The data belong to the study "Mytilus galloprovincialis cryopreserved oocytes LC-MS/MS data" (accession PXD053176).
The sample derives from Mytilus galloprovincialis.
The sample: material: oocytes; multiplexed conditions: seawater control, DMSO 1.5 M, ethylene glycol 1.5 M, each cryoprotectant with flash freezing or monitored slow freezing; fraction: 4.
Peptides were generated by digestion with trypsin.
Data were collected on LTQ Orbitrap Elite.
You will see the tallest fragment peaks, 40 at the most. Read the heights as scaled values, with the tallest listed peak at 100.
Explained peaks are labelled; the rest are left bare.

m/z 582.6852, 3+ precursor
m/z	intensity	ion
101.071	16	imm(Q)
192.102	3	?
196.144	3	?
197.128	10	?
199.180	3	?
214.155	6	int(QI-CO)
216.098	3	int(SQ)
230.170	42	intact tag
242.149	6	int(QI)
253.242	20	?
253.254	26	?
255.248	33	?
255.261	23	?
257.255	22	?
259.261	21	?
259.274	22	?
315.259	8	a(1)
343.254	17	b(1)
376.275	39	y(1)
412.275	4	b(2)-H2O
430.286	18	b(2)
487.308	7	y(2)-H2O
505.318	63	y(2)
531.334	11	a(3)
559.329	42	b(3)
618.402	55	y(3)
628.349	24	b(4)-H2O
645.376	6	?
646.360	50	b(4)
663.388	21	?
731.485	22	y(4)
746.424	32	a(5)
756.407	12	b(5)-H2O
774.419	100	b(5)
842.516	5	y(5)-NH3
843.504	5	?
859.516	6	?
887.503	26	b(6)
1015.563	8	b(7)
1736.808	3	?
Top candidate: [TMT6plex]-ISESQIQLLEK[TMT6plex] (firm)
Modifications: a TMT 6/10/11-plex tag on the N-terminus and a TMT 6/10/11-plex tag on K11
Chemical formula: C72[13C]8H138N16[15N]2O24
Calculated mass: 1745.0340 Da
Precursor mass error: -0.2 ppm
Matched intensity: 73%
Bond coverage: 10 of 10
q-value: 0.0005
Species: Mytilus galloprovincialis
Stretches of unproven order: none